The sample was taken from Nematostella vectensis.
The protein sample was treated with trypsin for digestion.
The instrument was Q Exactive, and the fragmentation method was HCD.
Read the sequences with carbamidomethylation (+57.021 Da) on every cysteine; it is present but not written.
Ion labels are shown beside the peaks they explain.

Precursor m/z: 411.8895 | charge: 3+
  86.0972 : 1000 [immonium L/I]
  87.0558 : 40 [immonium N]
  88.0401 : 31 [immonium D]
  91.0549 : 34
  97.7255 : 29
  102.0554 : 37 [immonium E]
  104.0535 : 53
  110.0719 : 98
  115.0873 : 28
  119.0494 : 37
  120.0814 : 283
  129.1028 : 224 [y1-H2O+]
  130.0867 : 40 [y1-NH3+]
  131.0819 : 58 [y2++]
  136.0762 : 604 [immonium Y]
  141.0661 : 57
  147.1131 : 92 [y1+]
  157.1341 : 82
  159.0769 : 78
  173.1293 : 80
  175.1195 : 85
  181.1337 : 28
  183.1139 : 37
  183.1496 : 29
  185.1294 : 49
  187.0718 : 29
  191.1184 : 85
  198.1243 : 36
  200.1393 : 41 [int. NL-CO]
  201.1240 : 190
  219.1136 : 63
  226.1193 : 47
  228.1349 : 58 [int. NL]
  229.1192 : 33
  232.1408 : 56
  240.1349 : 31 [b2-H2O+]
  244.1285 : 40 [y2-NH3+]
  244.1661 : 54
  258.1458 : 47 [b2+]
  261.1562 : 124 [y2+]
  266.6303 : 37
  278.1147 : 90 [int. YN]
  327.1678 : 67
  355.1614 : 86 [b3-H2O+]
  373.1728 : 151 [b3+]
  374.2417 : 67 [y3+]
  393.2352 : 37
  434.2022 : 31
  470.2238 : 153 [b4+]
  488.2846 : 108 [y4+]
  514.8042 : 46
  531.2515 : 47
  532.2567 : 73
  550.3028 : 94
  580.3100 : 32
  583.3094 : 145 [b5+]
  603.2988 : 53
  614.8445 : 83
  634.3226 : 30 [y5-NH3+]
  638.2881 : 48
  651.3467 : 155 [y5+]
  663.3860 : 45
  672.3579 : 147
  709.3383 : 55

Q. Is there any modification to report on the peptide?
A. No, none.

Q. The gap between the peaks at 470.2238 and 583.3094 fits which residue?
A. With a residue mass of 113.0841, leucine or isoleucine (L/I) matches the gap of 113.0856.

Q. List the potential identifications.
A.
  KEDPLYNLNK (0.99)

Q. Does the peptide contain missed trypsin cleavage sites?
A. Missed cleavages: 1; C-terminal to K1.

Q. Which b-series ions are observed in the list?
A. b2, b3, b4 and b5.